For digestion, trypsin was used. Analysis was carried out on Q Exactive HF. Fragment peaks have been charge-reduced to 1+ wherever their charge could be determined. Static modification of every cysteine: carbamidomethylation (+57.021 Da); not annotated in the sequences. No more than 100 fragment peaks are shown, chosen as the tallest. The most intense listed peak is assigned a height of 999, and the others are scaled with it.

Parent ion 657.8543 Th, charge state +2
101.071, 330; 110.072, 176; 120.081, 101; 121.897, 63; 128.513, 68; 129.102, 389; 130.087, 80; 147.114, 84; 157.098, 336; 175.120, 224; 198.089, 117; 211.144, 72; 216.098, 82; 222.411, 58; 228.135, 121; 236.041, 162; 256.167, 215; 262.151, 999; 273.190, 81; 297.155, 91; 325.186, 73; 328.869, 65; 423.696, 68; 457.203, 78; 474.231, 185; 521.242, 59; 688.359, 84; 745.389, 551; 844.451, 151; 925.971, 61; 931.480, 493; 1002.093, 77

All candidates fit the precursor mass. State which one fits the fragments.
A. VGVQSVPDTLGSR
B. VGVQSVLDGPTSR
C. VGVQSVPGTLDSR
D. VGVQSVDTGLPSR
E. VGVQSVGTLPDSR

Candidate E.

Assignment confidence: 99%
Peak labels: 101.071: immonium Q, 129.102: a_2, 157.098: b_2, 175.120: y_1, 198.089: QS-H2O internal, 211.144: LP internal, 216.098: QS internal, 228.135: VQ internal, 256.167: b_3, 262.151: y_2, 457.203: y_4-NH3, 474.231: y_4, 688.359: y_6, 745.389: y_7, 844.451: y_8, 931.480: y_9